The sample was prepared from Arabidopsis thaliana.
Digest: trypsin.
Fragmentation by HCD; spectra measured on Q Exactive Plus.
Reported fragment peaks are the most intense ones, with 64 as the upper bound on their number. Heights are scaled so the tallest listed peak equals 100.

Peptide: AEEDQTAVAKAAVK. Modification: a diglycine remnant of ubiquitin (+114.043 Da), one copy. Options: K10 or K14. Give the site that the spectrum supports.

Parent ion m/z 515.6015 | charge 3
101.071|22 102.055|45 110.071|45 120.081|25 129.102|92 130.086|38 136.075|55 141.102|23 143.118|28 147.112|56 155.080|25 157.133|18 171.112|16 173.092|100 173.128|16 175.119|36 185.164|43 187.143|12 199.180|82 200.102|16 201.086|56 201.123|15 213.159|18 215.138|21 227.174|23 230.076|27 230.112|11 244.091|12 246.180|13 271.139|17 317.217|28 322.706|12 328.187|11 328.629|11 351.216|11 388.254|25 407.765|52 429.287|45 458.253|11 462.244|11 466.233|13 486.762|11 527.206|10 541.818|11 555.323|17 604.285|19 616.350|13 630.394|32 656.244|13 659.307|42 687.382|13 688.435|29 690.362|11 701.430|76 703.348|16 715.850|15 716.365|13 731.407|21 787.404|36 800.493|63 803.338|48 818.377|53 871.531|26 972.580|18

It sits on K10: AEEDQTAVAK(gg)AAVK. Localization to K10 is in line with y1 at 147.112, y3 at 317.217 and y4 at 388.254; localization to K14 is not.

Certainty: very high, 99%
Matched peaks:
- y1, 147.112
- y2, 246.180
- y3, 317.217
- y4, 388.254
- y5, 630.394
- y6, 701.430
- y6++, 351.216
- y7, 800.493
- y8, 871.531
- y9, 972.580
- b2, 201.086
- y1-H2O, 129.102
- y1-NH3, 130.086
- y10-H2O++, 541.818
- b6-H2O, 656.244
- a2, 173.092
- imm Q, 101.071
- imm E, 102.055